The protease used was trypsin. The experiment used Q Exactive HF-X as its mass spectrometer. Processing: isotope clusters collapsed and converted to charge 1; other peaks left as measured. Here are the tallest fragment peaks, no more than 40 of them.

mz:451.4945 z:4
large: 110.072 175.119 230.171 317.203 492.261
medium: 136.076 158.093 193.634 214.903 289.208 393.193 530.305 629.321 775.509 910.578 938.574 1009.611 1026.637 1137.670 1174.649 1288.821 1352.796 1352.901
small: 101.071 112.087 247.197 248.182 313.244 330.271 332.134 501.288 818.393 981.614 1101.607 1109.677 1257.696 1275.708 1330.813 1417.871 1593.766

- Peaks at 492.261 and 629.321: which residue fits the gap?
  The match is histidine (H): gap 137.060, residue mass 137.059.

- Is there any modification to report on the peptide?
  Yes. Modification entry: a TMT 6/10/11-plex tag on the N-terminus and a TMT 6/10/11-plex tag on K7.

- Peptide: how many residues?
  12 amino acid residues.

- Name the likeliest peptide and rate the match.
  [+229.1629]-SPSSNDK[+229.1629]HVMSR
Probability: 99%
Alternative assignments: n/a

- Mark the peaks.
  175.119 = y1 | 393.193 = y3 | 492.261 = y4 | 629.321 = y5 | 1101.607 = y7 | 317.203 = b1 | 501.288 = b3 | 1174.649 = b7 | 158.093 = y1-17 | 289.208 = a1 | 110.072 = immonium H | 112.087 = immonium R-17 | 230.171 = tag ion

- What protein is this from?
  Protein ECT2 (ECT2, Q9H8V3), residues 866 to 877.

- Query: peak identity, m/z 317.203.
  m/z 317.203 is identified as b1, representing the first residue (S), charge 1+.